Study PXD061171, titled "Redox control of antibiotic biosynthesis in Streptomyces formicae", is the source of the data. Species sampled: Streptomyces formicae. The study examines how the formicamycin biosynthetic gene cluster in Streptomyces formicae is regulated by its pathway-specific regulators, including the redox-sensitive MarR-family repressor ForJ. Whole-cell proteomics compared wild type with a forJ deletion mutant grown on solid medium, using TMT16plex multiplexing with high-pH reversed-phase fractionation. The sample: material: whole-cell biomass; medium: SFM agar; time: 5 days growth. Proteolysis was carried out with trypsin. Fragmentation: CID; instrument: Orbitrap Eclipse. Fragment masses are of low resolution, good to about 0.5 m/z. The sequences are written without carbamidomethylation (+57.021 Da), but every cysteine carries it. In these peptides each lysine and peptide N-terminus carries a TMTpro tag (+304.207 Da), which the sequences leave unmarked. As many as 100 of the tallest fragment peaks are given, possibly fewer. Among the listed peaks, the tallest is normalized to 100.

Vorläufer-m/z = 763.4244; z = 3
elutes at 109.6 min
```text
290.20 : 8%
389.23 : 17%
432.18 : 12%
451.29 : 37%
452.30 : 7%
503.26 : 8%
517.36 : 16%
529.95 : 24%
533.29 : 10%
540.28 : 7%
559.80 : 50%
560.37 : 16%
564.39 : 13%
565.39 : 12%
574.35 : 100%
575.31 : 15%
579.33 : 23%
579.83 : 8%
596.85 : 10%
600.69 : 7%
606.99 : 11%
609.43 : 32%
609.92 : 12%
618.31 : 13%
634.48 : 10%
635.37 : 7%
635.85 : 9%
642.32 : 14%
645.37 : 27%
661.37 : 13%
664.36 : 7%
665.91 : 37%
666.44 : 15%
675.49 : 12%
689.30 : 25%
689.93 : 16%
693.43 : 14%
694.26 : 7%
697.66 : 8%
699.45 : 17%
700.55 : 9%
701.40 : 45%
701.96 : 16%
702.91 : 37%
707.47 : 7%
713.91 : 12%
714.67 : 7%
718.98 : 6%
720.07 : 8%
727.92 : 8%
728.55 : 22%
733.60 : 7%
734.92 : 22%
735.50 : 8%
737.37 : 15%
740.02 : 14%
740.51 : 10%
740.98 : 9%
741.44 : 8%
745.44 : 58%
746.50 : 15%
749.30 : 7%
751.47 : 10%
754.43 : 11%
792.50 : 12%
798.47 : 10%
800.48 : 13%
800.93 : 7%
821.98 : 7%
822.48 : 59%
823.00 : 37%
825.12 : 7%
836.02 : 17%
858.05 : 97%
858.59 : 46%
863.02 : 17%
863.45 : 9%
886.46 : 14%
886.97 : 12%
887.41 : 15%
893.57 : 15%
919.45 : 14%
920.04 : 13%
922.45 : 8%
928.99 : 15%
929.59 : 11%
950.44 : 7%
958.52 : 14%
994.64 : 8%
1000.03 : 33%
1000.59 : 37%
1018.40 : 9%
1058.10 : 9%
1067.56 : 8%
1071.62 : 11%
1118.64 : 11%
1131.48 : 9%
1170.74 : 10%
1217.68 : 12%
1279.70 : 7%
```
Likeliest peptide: VMELAGNVVLAELAGQVDR [90%]
Modifications: only the fixed ones | Explained intensity: 34% | Cleavages seen: 10 of 18 | Protein's organism: Streptomyces formicae | Precursor neutral mass: 2287.251 Da
Peak identities: 574.35 = y5+; 858.05 = b14++; 822.48 = b13++; 701.40 = b11++; 665.91 = b10++; 1000.03 = b17++; 609.43 = b9++; 645.37 = y6+; 389.23 = y3+; 517.36 = y4+; 887.41 = y8+; 575.31 = y5+ M+1; 886.46 = b15++; 958.52 = y9+; 1217.68 = b9+; 1118.64 = b8+; 1071.62 = y10+; 1170.74 = y11+; 290.20 = y2+; 664.36 = b3+; 950.44 = b16++